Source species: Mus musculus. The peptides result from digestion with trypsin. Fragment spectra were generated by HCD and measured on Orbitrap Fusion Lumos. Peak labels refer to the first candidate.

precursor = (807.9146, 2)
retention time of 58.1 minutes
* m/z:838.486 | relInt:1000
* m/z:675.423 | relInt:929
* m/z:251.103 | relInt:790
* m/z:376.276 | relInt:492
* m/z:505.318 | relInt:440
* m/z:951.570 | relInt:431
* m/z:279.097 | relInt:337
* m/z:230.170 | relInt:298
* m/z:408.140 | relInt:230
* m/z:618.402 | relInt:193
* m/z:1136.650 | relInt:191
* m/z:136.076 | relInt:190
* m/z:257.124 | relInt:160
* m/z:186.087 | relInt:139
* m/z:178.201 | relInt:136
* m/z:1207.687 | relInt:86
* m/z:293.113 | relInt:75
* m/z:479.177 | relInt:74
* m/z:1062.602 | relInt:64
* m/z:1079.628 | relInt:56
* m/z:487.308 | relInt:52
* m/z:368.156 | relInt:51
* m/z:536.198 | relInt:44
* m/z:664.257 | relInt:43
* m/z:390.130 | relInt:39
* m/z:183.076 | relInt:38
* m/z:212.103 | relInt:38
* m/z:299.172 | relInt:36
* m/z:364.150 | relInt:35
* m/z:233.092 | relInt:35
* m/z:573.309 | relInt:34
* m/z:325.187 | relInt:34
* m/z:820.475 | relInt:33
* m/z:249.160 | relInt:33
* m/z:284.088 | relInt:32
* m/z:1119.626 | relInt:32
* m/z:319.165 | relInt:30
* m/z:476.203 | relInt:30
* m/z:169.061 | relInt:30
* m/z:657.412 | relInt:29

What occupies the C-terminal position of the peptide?
K (lysine).

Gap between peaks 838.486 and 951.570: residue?
Difference 113.084, in line with leucine or isoleucine (L/I) (residue mass 113.084).

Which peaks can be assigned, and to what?
ion	m/z
y1+ +K[TMT6plex]	376.276
y2+ +E	505.318
y3+ +L	618.402
y4+ +G	675.423
y5+ +Y	838.486
y6+ +L	951.570
y7+ +Q	1079.628
y8+ +G	1136.650
y9+ +A	1207.687
b2+ +DY	279.097
b3+ +E	408.140
b4+ +A	479.177
b5+ +G	536.198
b6+ +Q	664.257
y2-H2O+	487.308
y4-H2O+	657.412
y5-H2O+	820.475
y7-NH3+	1062.602
y8-NH3+	1119.626
b3-H2O+	390.130
a2+	251.103
internal GQ	186.087
internal AGQ	257.124
internal YE	293.113
internal GQL	299.172
internal YEA	364.150
imm(Y)	136.076
intact tag	230.170

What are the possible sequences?
DYEAGQLYGLEK[TMT6plex] 99%

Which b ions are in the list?
b2, b3, b4, b5 and b6.

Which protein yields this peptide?
La-related protein 1 (Larp1, Q6ZQ58), residues 958 to 969.

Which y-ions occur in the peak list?
y1, y2, y3, y4, y5, y6, y7, y8 and y9.

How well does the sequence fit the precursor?
That is an error of +0.4 ppm, since the calculated m/z is 807.9143.